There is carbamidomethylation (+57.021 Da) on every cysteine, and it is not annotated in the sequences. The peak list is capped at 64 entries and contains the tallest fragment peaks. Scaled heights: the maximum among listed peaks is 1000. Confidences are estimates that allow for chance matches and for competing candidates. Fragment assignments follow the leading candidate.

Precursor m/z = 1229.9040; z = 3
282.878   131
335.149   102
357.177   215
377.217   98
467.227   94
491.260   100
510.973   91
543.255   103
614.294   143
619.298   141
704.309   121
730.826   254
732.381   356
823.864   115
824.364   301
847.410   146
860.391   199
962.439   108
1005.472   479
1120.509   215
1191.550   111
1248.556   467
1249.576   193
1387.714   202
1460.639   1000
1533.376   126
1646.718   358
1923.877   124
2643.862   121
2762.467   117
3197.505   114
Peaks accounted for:
ion	m/z
y2 +CR	335.15
y5 +NAV	619.30
y6 +I	732.38
y7 +D	847.41
y9 +GT	1005.47
y10 +D	1120.51
y11 +A	1191.55
y12 +G	1248.56
y14 +PD	1460.64
y14++	730.83
y15 +W	1646.72
y15++	823.86
b3 +NLE	357.18
b4 +W	543.26
b5 +A	614.29
b7-H2O	860.39
Match: NLEWATYTCTLGINTFGVWPDGADGTDINAVCR
Estimated confidence: fairly confident
Mods: only the fixed ones | Chemical formula: C161H239N43O53S2 | Explained intensity: 68% | Bonds covered: 13 of 32 | Protein's organism: Sparus aurata | Neutral mass: 3686.690 Da

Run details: The sample was taken from Sparus aurata. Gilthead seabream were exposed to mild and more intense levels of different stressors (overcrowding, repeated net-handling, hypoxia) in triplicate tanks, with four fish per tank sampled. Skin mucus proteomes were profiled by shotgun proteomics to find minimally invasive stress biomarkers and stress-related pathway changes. The protease used was trypsin. Analysis was carried out on Q Exactive.